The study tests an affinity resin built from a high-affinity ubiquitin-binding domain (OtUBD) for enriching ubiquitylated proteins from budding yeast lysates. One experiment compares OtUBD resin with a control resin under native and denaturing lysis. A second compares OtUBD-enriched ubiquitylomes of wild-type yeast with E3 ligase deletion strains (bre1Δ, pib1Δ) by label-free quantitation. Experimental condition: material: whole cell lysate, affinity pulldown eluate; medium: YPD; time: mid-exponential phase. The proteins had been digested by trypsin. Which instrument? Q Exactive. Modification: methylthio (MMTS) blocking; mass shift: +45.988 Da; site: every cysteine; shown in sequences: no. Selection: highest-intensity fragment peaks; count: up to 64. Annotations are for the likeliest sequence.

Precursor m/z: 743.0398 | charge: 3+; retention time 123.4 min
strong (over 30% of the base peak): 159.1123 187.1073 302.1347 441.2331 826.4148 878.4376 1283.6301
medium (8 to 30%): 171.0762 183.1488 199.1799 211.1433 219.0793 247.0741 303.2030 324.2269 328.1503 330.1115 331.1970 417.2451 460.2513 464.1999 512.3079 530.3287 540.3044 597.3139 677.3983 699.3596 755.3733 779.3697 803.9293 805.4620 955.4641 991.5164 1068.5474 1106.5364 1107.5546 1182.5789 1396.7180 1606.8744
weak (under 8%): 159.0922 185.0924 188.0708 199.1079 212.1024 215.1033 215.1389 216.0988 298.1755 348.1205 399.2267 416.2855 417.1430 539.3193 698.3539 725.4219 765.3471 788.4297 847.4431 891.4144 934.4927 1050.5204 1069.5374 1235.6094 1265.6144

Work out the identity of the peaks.
460.2513: y4 | 597.3139: y5 +H | 698.3539: y6 +T | 755.3733: y7 +G | 826.4148: y8 +A | 955.4641: y9 +E | 1068.5474: y10 +L | 1182.5789: y11 +N | 1283.6301: y12 +T | 1396.7180: y13 +L | 1606.8744: y15 +PL | 803.9293: y15 2+ | 847.4431: y16 2+ +S | 187.1073: b2 +SV | 302.1347: b3 +D | 1050.5204: y10-H2O | 1265.6144: y12-H2O | 159.1123: a2 | 183.1488: internal PL-CO | 185.0924: internal SP | 211.1433: internal PL | 215.1033: internal VD | 215.1389: internal LT | 216.0988: internal TN | 219.0793: internal DM-CO | 247.0741: internal DM | 298.1755: internal SPL | 324.2269: internal PLL | 330.1115: internal DMT-H2O | 348.1205: internal DMT | 539.3193: internal PLLTN

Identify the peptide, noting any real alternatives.
SVDMTSPLLTNLEAGTHANQK
Certainty: 99%
Close rivals: none

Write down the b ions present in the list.
b2 and b3.

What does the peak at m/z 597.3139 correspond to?
The peak at m/z 597.3139 belongs to y5, i.e. the last 5 residues (HANQK), charge 1+.

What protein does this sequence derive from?
Uncharacterized vacuolar membrane protein YML018C (YML018C, Q03730), residues 98 to 118.